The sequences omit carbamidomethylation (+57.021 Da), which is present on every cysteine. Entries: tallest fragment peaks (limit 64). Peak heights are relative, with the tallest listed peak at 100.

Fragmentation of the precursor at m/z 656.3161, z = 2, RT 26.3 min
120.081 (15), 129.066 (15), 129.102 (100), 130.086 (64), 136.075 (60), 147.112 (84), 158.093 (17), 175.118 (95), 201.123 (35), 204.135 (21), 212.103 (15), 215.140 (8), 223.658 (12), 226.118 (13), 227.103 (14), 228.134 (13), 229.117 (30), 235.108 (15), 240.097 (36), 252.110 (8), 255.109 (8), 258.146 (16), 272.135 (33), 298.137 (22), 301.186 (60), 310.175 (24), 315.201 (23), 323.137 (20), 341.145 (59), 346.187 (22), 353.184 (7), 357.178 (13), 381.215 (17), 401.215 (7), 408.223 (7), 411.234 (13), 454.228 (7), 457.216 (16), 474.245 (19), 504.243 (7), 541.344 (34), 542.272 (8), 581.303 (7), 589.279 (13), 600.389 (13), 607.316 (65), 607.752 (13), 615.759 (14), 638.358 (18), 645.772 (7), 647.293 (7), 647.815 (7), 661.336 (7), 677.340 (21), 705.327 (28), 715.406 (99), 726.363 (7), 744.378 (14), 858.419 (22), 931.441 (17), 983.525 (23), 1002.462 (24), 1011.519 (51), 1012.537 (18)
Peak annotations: y1-H2O (129.102), y1-NH3 (130.086), Imm-Y (136.075), y1 (147.112), a2 (212.103), b2 (240.097), int PEA (298.137), y2 (310.175), b3-H2O (323.137), b3 (341.145), y3 (381.215), b4 (454.228), b8-H2O++ (457.216), y5 (607.316), p-NH3++ (647.815), b6 (705.327), y6-H2O (726.363), y6 (744.378), y7 (858.419), b8 (931.441), b9 (1002.462)
Ranking:
#1 [Gln->pyro-Glu]-QQTLNHPEAYK - secure, 99%
Modifications: cyclisation to pyroglutamate on the N-terminus; Monoisotopic mass: 1310.6255 Da; Precursor mass error: -6.0 ppm; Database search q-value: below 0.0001; Observed mass: 1310.618 Da; Residues the ladder does not order: Q1-Q2, P7-E8

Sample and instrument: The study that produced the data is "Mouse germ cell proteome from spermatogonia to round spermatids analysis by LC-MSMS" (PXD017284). Sample organism: Mus musculus. Digest: trypsin. The measurements used Q Exactive HF as the mass spectrometer and HCD for fragmentation.